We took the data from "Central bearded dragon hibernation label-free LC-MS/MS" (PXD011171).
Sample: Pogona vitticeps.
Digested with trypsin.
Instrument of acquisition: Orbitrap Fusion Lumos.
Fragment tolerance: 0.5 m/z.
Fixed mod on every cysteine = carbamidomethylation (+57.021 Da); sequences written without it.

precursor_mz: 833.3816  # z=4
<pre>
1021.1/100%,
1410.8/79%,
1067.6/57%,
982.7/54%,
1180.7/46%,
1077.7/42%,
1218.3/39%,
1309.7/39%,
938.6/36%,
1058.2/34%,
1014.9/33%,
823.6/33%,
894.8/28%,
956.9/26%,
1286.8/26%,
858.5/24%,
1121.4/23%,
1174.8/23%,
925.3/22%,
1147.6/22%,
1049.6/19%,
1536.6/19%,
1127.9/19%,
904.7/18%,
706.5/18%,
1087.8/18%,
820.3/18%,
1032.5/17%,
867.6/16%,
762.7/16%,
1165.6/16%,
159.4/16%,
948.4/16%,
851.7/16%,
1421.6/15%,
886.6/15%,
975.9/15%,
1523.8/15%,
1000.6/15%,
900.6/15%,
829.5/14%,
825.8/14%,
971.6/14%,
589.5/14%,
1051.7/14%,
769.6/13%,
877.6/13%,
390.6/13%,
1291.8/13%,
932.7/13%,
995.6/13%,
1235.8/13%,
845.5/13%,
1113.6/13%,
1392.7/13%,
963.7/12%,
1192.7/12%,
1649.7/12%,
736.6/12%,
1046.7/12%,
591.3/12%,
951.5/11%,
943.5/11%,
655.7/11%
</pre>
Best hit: TGLDGDSLHSSSGGFCNDITELEDSFSKQVK
P(correct): 99%
Lower-ranked matches: nothing close
Elemental formula: C139H216N38O55S
Calculated monoisotopic mass: 3329.4994 Da
Mass error: -0.6 ppm
Fragment annotation:
589.5: y5
762.7: y13++
823.6: y7
858.5: y23+++
904.7: b18++
938.6: y8
956.9: y16++
1049.6: y9-H2O
1058.2: y29+++
1067.6: y9
1087.8: y19++
1165.6: y21-H2O++
1174.8: y21++
1180.7: y10
1218.3: y22++
1286.8: y23++
1291.8: y11-H2O
1309.7: y11
1392.7: y12-H2O
1410.8: y12
1523.8: y13